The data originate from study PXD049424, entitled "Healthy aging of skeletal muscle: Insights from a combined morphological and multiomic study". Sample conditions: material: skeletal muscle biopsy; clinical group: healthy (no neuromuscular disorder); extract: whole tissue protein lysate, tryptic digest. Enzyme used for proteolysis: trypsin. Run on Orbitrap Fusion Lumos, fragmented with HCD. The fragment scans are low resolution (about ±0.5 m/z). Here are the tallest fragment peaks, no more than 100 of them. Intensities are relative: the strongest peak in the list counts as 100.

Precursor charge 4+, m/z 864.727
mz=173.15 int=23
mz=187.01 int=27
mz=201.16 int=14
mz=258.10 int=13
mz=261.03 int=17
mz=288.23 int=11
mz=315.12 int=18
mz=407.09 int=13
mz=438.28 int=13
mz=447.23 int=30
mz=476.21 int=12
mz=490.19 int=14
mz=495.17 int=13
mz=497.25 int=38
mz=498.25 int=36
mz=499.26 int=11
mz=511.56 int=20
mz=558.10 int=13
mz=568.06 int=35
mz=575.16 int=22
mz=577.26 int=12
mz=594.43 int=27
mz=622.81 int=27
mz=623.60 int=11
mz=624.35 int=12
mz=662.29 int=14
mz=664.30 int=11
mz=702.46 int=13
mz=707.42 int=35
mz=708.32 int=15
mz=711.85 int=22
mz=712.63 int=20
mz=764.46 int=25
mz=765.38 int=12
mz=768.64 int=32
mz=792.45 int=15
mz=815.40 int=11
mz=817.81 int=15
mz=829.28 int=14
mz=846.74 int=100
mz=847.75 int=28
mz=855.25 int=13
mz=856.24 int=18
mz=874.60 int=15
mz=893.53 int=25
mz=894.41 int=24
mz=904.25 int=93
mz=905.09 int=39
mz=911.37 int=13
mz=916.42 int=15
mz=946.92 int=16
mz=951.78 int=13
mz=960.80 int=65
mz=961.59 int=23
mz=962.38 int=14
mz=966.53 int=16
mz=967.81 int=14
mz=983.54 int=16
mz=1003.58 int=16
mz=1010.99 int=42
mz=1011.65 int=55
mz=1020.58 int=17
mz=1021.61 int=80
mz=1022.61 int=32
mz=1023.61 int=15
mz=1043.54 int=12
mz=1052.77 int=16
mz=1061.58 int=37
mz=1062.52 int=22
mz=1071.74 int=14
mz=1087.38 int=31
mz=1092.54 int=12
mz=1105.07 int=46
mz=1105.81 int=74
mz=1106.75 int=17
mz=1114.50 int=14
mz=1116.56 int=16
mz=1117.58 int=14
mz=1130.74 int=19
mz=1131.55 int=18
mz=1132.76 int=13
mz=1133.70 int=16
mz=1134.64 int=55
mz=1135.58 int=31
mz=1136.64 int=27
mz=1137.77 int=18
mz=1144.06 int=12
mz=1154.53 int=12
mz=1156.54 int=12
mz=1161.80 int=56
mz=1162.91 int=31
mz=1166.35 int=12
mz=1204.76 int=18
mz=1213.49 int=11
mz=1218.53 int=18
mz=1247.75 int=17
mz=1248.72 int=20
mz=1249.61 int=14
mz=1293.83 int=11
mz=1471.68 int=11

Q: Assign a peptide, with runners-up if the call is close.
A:
  HLTEILGEQLLSTTLDGVLPTQLPSPEELRR, 99%

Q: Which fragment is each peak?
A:
846.74: y(15)++
904.25: y(16)++
1021.61: b(9)
960.80: y(17)++
1161.80: y(21)++
1134.64: b(10)
1105.07: y(20)++
1010.99: y(18)++
1061.58: y(19)++
568.06: b(10)++
707.42: b(6)
1022.61: b(9) isotope
1135.58: b(10) isotope
447.23: b(8)++
594.43: b(5)
764.46: b(7)
893.53: b(8)
511.56: b(9)++
1218.53: y(22)++
1247.75: b(11)
1116.56: b(21)++ or b(10)-H2O
966.53: y(8)-NH3
983.54: y(8)
1003.58: b(9)-H2O
708.32: b(6) isotope
702.46: y(5)
624.35: b(11)++
765.38: b(7) isotope

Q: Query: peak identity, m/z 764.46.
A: Peak m/z 764.46 -> b(7): the first 7 residues (HLTEILG), charge 1+.

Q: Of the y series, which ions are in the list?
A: y5, y8, y15, y16, y17, y18, y19, y20, y21 and y22.

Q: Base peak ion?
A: m/z 846.74 is identified as y(15)++, representing the last 15 residues (GVLPTQLPSPEELRR), charge 2+.

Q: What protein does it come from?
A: 1-phosphatidylinositol 4,5-bisphosphate phosphodiesterase delta-4 (PLCD4, Q9BRC7), residues 398 to 428.